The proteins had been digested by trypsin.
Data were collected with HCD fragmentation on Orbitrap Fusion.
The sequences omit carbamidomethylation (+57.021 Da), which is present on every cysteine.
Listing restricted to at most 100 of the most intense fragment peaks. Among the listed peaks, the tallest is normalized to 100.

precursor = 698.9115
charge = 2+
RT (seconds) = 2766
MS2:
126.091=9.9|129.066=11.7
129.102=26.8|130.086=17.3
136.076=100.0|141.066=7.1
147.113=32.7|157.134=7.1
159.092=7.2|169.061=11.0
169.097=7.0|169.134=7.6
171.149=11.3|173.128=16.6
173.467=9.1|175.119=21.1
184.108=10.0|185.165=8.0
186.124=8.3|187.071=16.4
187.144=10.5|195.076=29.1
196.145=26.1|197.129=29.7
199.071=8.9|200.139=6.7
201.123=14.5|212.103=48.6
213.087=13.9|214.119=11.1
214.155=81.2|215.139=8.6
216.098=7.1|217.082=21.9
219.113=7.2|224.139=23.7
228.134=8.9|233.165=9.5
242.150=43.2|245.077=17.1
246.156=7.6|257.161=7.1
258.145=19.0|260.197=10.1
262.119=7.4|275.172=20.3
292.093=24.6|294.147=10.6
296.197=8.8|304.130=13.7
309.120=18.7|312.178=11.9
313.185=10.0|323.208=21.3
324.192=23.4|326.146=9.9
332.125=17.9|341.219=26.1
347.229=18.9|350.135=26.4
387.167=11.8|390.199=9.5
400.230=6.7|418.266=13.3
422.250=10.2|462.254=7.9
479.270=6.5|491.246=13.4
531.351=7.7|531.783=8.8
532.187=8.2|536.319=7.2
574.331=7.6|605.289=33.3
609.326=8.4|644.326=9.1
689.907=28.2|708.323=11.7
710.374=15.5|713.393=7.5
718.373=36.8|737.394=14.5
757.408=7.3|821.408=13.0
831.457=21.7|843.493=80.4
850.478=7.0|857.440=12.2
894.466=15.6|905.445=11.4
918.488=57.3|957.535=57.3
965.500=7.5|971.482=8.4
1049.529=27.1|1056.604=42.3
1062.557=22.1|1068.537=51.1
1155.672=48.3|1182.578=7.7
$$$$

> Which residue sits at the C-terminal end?
It is lysine (K).

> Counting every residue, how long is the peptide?
Its length is 13 residues.

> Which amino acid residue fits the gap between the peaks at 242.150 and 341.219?
Peak-to-peak difference 99.069; matches valine (V), residue mass 99.068.

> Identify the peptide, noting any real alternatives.
1. QIVVNPNTIASIK (prob. 0.99)

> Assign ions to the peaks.
y1-H2O at 129.102 | y1-NH3 at 130.086 | y1 at 147.113 | a2 at 214.155 | b2-H2O at 224.139 | b2 at 242.150 | y2 at 260.197 | internal-VVN at 313.185 | b3-H2O at 323.208 | b3-NH3 at 324.192 | internal-NPN at 326.146 | b3 at 341.219 | y3 at 347.229 | y4 at 418.266 | y8^2 at 422.250 | y9^2 at 479.270 | y5 at 531.351 | b5-H2O at 536.319 | precursor-H2O^2 at 689.907 | y8 at 843.493 | y9 at 957.535 | y10 at 1056.604 | y11 at 1155.672
Likely also present: EGYMSLLNTDQK/2 at m/z 699.83, with b2 at 187.071 | y2 at 275.172 | b3 at 350.135 | y3 at 390.199 | y4 at 491.246 | y5 at 605.289 | y6 at 718.373 | y7 at 831.457 | y8 at 918.488 | y9 at 1049.529